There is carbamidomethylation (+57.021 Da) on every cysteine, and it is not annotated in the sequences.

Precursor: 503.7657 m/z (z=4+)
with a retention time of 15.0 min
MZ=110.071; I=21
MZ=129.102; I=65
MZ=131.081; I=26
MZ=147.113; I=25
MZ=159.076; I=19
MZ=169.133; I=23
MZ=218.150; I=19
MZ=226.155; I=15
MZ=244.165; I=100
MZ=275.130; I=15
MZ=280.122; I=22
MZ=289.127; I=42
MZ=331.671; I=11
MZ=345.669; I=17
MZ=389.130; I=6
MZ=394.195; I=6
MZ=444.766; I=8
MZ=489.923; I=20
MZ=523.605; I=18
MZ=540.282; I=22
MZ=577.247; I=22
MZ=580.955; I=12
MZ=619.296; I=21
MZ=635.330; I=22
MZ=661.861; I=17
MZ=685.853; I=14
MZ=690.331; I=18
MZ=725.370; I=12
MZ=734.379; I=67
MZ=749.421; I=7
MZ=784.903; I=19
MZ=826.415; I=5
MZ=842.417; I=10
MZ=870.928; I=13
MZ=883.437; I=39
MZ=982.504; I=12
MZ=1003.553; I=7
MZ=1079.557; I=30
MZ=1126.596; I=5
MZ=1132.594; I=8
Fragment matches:
mz,ion
110.071,imm(H)
129.102,y(1)-H2O
147.113,y(1)
226.155,y(2)-H2O
244.165,y(2)
280.122,b(5)-H2O 2+
289.127,b(5) 2+
345.669,b(6) 2+
394.195,b(7) 2+
577.247,b(5)
661.861,y(13) 2+
690.331,b(6)
1126.596,y(11)
Leading candidate: HSHSQLPVGTGNKRPGDPK [probable, 90%]
Modified residues: none | Calculated mass: 2011.0348 Da | Precursor mass error: -0.5 ppm | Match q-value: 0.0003 | Protein match: Cyclin-T1 (CCNT1, O60563) | Protein positions: 528-546 | Organism: Homo sapiens | Residues the ladder does not order: H1-Q5, G9-D17

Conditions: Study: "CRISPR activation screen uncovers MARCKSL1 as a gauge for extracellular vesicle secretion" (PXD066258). The sample was prepared from Homo sapiens. Peptides were produced with trypsin as the protease. These are HCD spectra.